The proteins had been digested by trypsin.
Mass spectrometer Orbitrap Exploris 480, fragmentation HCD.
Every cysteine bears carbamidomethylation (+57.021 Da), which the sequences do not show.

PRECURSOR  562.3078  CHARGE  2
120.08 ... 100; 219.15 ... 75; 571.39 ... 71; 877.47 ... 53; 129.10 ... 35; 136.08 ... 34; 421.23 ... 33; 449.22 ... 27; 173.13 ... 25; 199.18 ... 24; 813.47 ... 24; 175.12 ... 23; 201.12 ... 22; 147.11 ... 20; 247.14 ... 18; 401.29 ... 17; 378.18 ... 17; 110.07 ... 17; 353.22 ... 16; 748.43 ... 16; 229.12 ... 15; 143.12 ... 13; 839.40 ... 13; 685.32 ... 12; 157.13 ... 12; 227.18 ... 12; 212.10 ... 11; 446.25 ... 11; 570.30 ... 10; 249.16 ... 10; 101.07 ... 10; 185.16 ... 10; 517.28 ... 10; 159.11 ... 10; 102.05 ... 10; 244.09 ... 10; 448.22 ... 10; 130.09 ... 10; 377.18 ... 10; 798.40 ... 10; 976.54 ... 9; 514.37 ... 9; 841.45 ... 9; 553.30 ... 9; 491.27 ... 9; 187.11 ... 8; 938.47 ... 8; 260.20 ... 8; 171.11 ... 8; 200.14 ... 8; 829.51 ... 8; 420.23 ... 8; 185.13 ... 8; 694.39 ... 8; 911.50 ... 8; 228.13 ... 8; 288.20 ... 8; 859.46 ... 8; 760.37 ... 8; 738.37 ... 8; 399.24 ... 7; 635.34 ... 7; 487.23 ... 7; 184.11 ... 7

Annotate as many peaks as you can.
[(102.05, "E immonium"), (120.08, "F immonium"), (129.10, "y1-H2O+"), (130.09, "y1-NH3+"), (147.11, "y1+"), (219.15, "a2+"), (247.14, "b2+"), (260.20, "y2+"), (553.30, "precursor-H2O++"), (635.34, "y5+"), (748.43, "y6+"), (813.47, "y7-CH4SO+"), (859.46, "y7-H2O+"), (877.47, "y7+"), (976.54, "y8+")]

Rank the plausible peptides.
FVELM[Oxidation]DILK (0.99)

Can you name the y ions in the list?
y1, y2, y5, y6, y7 and y8.

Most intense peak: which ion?
At m/z 120.08: F immonium, corresponding to the immonium ion of phenylalanine.